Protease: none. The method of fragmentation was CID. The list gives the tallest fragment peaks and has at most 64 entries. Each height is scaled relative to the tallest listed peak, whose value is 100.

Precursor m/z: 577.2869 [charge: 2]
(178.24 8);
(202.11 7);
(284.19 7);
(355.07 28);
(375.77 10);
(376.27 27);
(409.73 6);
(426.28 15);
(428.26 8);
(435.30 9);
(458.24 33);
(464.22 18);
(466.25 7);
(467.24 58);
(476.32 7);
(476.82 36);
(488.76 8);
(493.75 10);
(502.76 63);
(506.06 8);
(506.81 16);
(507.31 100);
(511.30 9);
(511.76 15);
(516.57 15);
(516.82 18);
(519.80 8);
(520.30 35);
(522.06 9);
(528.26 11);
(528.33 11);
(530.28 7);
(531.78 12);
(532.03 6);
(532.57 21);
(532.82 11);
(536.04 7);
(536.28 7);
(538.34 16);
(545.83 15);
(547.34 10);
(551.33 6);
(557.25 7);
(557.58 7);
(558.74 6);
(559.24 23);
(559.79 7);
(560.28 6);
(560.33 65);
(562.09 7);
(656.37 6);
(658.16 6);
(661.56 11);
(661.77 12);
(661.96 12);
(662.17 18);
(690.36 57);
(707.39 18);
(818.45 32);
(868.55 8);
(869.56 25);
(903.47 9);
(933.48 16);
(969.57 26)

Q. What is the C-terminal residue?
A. M, that is, methionine.

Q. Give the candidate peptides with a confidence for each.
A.
* ARLSFDKDAM - 99%

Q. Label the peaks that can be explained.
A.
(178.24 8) ?;
(202.11 7) ?;
(284.19 7) ?;
(355.07 28) ?;
(375.77 10) ?;
(376.27 27) ?;
(409.73 6) b7^2;
(426.28 15) ?;
(428.26 8) b4;
(435.30 9) ?;
(458.24 33) b8-H2O^2;
(464.22 18) y4;
(466.25 7) ?;
(467.24 58) b8^2;
(476.32 7) ?;
(476.82 36) ?;
(488.76 8) ?;
(493.75 10) b9-H2O^2;
(502.76 63) b9^2;
(506.06 8) ?;
(506.81 16) ?;
(507.31 100) ?;
(511.30 9) ?;
(511.76 15) ?;
(516.57 15) ?;
(516.82 18) ?;
(519.80 8) ?;
(520.30 35) ?;
(522.06 9) ?;
(528.26 11) ?;
(528.33 11) ?;
(530.28 7) ?;
(531.78 12) ?;
(532.03 6) ?;
(532.57 21) ?;
(532.82 11) ?;
(536.04 7) ?;
(536.28 7) ?;
(538.34 16) ?;
(545.83 15) ?;
(547.34 10) ?;
(551.33 6) ?;
(557.25 7) ?;
(557.58 7) ?;
(558.74 6) ?;
(559.24 23) ?;
(559.79 7) ?;
(560.28 6) ?;
(560.33 65) ?;
(562.09 7) ?;
(656.37 6) ?;
(658.16 6) ?;
(661.56 11) ?;
(661.77 12) ?;
(661.96 12) ?;
(662.17 18) ?;
(690.36 57) b6;
(707.39 18) ?;
(818.45 32) b7;
(868.55 8) ?;
(869.56 25) ?;
(903.47 9) ?;
(933.48 16) b8;
(969.57 26) ?